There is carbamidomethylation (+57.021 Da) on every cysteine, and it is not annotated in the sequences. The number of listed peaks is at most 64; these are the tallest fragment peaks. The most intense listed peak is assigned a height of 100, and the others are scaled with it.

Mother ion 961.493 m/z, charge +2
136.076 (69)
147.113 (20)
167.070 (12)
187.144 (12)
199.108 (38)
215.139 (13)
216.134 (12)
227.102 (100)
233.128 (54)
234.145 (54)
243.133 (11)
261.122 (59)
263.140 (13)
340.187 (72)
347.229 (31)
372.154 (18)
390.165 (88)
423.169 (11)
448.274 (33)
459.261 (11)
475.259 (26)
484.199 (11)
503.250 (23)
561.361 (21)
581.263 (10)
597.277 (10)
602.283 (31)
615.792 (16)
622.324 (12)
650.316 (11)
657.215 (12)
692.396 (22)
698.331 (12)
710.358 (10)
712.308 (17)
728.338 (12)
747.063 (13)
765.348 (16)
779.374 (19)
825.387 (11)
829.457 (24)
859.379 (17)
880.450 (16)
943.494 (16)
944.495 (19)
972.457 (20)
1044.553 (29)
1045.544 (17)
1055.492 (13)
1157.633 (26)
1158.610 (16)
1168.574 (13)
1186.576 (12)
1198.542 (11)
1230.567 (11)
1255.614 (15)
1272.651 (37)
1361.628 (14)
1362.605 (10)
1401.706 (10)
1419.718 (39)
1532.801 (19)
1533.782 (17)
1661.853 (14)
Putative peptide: YPELFDLTNHMLTLSK
Probability: 0.99
Mods: none | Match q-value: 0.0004 | Measured neutral mass: 1920.971 Da | Order not shown by the fragments: Y1-P2
Fragment ions: imm Y = 136.076, y1+ = 147.113, internal-LT-CO = 187.144, internal-PE-CO = 199.108, internal-LT = 215.139, y2-H2O+ = 216.134, internal-PE = 227.102, a2+ = 233.128, y2+ = 234.145, internal-EL = 243.133, b2+ = 261.122, internal-PEL = 340.187, y3+ = 347.229, b3-H2O+ = 372.154, b3+ = 390.165, y4+ = 448.274, internal-MLTL = 459.261, internal-TNHM = 484.199, b4+ = 503.250, y5+ = 561.361, internal-PELFD = 602.283, b10++ = 615.792, a5+ = 622.324, b5+ = 650.316, y6+ = 692.396, y12++ = 710.358, b6+ = 765.348, b13-H2O++ = 779.374, y7+ = 829.457, y8+ = 943.494, y8+ 13C = 944.495, y9+ = 1044.553, y10+ = 1157.633, b10+ = 1230.567, y11-NH3+ = 1255.614, y11+ = 1272.651, b11+ = 1361.628, y12-H2O+ = 1401.706, y12+ = 1419.718, y13+ = 1532.801, y14+ = 1661.853

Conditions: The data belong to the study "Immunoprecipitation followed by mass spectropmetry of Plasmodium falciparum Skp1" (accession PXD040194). The analysed material came from Plasmodium falciparum 3D7. Proteins were proteolysed with trypsin. Fragmentation by HCD; spectra measured on Q Exactive HF.